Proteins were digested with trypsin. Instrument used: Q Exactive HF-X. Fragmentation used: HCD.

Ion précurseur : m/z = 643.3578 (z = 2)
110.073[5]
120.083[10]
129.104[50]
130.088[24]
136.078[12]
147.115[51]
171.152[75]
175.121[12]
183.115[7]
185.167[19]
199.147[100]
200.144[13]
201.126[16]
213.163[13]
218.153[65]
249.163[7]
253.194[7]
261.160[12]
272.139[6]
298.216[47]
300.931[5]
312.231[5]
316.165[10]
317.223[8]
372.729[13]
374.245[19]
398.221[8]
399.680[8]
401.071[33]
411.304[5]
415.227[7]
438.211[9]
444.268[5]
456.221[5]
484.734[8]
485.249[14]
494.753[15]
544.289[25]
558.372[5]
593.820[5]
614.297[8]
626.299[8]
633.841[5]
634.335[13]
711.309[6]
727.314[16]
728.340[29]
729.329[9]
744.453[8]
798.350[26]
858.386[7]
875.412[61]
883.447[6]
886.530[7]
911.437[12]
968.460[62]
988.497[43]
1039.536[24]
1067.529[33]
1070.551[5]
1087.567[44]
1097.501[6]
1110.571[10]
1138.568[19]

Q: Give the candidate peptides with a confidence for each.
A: VVVLFNESHNK
Est. probability: 0.99

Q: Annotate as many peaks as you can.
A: 147.115 (y1); 261.160 (y2); 398.221 (y3); 485.249 (y4); 614.297 (y5); 728.340 (y6); 875.412 (y7); 438.211 (y7(2+)); 988.497 (y8); 494.753 (y8(2+)); 1087.567 (y9); 544.289 (y9(2+)); 593.820 (y10(2+)); 199.147 (b2); 298.216 (b3); 411.304 (b4); 558.372 (b5); 129.104 (y1-H2O); 130.088 (y1-NH3); 711.309 (y6-NH3); 858.386 (y7-NH3); 1070.551 (y9-NH3); 171.152 (a2); 185.167 (internal VL-CO); 213.163 (internal VL); 312.231 (internal VVL); 110.073 (immonium H); 120.083 (immonium F)